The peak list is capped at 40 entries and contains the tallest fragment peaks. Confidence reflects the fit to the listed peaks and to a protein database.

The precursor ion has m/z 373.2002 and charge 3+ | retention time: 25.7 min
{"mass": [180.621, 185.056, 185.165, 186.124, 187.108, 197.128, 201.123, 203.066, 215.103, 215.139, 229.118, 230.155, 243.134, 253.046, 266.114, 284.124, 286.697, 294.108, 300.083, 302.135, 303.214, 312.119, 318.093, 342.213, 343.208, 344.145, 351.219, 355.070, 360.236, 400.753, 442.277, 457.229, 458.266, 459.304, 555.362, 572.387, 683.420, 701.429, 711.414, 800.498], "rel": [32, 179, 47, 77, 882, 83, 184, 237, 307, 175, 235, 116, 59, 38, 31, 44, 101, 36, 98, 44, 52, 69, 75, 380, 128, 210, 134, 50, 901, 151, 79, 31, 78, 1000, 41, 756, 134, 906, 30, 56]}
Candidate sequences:
* DSDVEIVGKR, probability 0.99
Modifications: none
Chemical formula: C46H80N14O18
Error: +1.1 ppm
Bonds covered: 7 of 9
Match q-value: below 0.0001
Source protein: Elongation factor Tu (CTHT_0065730, G0SGB5)
Order taken from the database: D1-S2, K9-R10
Identified fragments: y2 = 303.214 | y3 = 360.236 | y3++ = 180.621 | y4 = 459.304 | y4++ = 230.155 | y5 = 572.387 | y5++ = 286.697 | y6 = 701.429 | y6++ = 351.219 | y7 = 800.498 | y7++ = 400.753 | y8++ = 458.266 | b2 = 203.066 | b3 = 318.093 | y3-NH3 = 343.208 | y4-NH3 = 442.277 | y5-NH3 = 555.362 | y6-H2O = 683.420 | y6-H2O++ = 342.213 | b2-H2O = 185.056 | b3-H2O = 300.083 | GK internal = 186.124 | DV-CO internal = 187.108 | VE-CO internal = 201.123 | DV internal = 215.103 | EI-CO internal = 215.139 | VE internal = 229.118 | EI internal = 243.134 | SDV-H2O internal = 284.124 | SDV internal = 302.135 | DVE internal = 344.145 | DVEI internal = 457.229

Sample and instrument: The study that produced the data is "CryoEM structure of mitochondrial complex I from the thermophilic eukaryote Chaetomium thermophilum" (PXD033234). The sample was sourced from Thermochaetoides thermophila. Experimental condition: material: purified mitochondrial complex I. Proteolytic enzyme: trypsin. Fragmentation: HCD; instrument: Orbitrap Fusion Lumos.